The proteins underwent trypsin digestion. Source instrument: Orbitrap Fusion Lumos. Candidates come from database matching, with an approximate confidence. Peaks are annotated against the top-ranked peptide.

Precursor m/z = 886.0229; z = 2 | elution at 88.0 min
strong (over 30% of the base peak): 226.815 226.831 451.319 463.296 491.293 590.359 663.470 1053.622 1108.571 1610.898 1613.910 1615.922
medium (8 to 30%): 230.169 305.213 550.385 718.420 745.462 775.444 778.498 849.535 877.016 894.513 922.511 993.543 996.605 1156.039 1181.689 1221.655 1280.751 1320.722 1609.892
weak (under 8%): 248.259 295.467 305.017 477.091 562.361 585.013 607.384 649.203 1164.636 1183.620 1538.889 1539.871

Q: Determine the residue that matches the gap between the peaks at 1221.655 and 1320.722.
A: A residue mass of 99.068, that of valine (V), matches the observed gap of 99.067.

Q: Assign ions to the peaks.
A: y1 +K[+304.2071] at 451.319; y2 +V at 550.385; y3 +L at 663.470; y4 +D at 778.498; y5 +A at 849.535; y6 +F at 996.605; y7 +G at 1053.622; y8 +Q at 1181.689; y9 +V at 1280.751; b1 +[+304.2071]-W at 491.293; b2 +V at 590.359; b3 +Q at 718.420; b4 +G at 775.444; b5 +F at 922.511; b6 +A at 993.543; b7 +D at 1108.571; b8 +L at 1221.655; b9 +V at 1320.722; a1 at 463.296; a2 at 562.361; a5 at 894.513; precursor-18(2+) at 877.016; whole tag at 305.213

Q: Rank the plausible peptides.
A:
1) [+304.2071]-WVQGFADLVK[+304.2071] (confidence 99%)